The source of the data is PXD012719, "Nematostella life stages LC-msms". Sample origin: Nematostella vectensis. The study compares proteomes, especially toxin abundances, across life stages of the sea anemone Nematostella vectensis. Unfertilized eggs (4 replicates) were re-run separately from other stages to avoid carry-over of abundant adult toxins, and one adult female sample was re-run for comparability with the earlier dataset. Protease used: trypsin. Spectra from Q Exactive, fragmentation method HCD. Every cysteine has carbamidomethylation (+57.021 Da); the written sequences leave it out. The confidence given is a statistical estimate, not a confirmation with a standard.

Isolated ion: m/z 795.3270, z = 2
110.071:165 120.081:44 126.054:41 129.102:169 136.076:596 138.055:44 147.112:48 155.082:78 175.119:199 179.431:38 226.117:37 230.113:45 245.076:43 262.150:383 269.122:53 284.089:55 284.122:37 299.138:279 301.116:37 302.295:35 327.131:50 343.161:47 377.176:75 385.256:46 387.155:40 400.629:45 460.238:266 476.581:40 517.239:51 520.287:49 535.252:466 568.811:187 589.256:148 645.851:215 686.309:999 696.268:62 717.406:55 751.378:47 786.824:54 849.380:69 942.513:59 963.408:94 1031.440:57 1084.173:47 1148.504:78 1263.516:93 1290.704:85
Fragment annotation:
- y1 +R, 175.119
- y2 +S, 262.150
- y3 +D, 377.176
- y5 +PD, 589.256
- y6 +P, 686.309
- y7 +Y, 849.380
- y8 +N, 963.408
- y10 +GQ, 1148.504
- y11 +D, 1263.516
- b2 +YY, 327.131
- a2, 299.138
- precursor-NH3 2+, 786.824
- int. DGQ, 301.116
- imm. Y, 136.076
Candidate: YYDGQNYPPDDSR
ID confidence: very strong, 99%
Alternatives: none
Chemical formula: C69H92N18O26
Precursor error: -2.2 ppm
Bond coverage: 9 of 12
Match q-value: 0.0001
Source protein: Uncharacterized protein (NEMVEDRAFT_v1g167354, A7S7E1)
Protein's organism: Nematostella vectensis
Order not shown by the fragments: G4-Q5, P9-D10